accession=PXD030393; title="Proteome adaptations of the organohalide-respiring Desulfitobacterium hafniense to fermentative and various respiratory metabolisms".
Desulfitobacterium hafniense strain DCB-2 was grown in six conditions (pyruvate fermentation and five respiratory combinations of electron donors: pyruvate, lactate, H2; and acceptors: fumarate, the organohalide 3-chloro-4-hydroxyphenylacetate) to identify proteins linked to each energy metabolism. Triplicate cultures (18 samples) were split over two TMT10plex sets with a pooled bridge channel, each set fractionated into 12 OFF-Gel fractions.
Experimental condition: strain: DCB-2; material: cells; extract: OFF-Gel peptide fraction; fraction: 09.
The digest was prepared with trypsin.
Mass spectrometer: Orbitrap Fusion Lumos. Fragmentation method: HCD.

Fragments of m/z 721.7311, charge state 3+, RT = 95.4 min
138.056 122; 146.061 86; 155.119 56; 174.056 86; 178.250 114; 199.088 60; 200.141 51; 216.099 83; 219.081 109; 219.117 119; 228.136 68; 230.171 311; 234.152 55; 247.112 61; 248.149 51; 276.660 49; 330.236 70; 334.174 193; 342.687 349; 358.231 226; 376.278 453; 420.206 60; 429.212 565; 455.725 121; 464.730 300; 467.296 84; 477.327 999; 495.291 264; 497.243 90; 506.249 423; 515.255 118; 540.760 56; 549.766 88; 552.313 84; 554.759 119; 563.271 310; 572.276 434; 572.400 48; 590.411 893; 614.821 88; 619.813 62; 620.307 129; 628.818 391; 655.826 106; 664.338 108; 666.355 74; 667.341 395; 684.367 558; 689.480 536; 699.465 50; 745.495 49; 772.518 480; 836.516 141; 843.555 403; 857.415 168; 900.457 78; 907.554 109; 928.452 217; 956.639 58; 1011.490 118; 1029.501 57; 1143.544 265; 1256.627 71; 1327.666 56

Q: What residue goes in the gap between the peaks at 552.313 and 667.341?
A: Delta = 115.028; match: aspartate (D) (residue mass 115.027).

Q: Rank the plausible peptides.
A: (tmt)-QHGDW(kyn)ATNLAM(ox)VLTK(tmt), 90%

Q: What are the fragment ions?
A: 376.278 = y1 +K(tmt) | 477.327 = y2 +T | 590.411 = y3 +L | 689.480 = y4 +V | 836.516 = y5 +M(ox) | 907.554 = y6 +A | 358.231 = b1 +(tmt)-Q | 495.291 = b2 +H | 248.149 = b2^2+ | 552.313 = b3 +G | 276.660 = b3^2+ | 667.341 = b4 +D | 334.174 = b4^2+ | 857.415 = b5 +W(kyn) | 429.212 = b5^2+ | 928.452 = b6 +A | 464.730 = b6^2+ | 1029.501 = b7 +T | 515.255 = b7^2+ | 1143.544 = b8 +N | 572.276 = b8^2+ | 1256.627 = b9 +L | 628.818 = b9^2+ | 1327.666 = b10 +A | 664.338 = b10^2+ | 572.400 = y3-H2O | 772.518 = y5-CH4SO | 843.555 = y6-CH4SO | 956.639 = y7-CH4SO | 420.206 = b5-H2O^2+ | 455.725 = b6-H2O^2+ | 1011.490 = b7-H2O | 506.249 = b7-H2O^2+ | 563.271 = b8-H2O^2+ | 619.813 = b9-H2O^2+ | 620.307 = b9-NH3^2+ | 655.826 = b10-NH3^2+ | 330.236 = a1 | 467.296 = a2 | 900.457 = a6 | 200.141 = internal-NL-CO | 216.099 = internal-TN | 219.081 = internal-AM(ox) | 219.117 = internal-M(ox)V-CO | 228.136 = internal-NL | 247.112 = internal-M(ox)V | 230.171 = intact tag

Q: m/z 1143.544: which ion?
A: m/z 1143.544, ion b8, the first 8 residues (QHGDWATN), charge 1+.